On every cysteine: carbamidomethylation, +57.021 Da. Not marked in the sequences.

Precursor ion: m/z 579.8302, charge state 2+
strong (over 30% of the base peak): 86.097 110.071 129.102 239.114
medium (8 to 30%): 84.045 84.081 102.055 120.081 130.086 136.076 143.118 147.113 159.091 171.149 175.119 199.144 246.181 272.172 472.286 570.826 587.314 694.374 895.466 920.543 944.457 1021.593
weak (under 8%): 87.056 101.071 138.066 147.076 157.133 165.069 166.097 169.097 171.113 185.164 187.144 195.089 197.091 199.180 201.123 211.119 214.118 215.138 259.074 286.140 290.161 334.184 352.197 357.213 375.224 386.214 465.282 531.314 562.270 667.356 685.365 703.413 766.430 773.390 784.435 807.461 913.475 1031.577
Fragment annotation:
  147.113 y1 +K
  246.181 y2 +V
  375.224 y3 +E
  531.314 y5 +GV
  694.374 y6 +Y
  807.461 y7 +L
  920.543 y8 +L
  1021.593 y9 +T
  239.114 b2 +HT
  352.197 b3 +L
  465.282 b4 +L
  685.365 b6 +YG
  784.435 b7 +V
  913.475 b8 +E
  129.102 y1-H2O
  130.086 y1-NH3
  357.213 y3-H2O
  334.184 b3-H2O
  667.356 b6-H2O
  766.430 b7-H2O
  895.466 b8-H2O
  211.119 a2
  570.826 p-H2O++
  187.144 int(TL-CO)
  215.138 int(TL)
  286.140 int(GVE)
  84.045 imm. E-H2O
  84.081 imm. K-NH3
  86.097 imm. L/I
  102.055 imm. E
  110.071 imm. H
  136.076 imm. Y
Best hit: HTLLYGVEVK
Estimated confidence: confident, 99%
Mass error: +1.2 ppm; Explained intensity: 70%; Bonds covered: 9 of 9; Precursor neutral mass: 1157.646 Da

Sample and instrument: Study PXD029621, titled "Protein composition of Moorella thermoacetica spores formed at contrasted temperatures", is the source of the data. Sample from Moorella thermoacetica ATCC 39073. Conditions of this sample: strain: ATCC 39073; material: spores; treatment: sporulation at 55 °C; medium: meat liver agar; extract: total spore protein extract. The protease used was trypsin. These are HCD spectra acquired on Exactive Plus.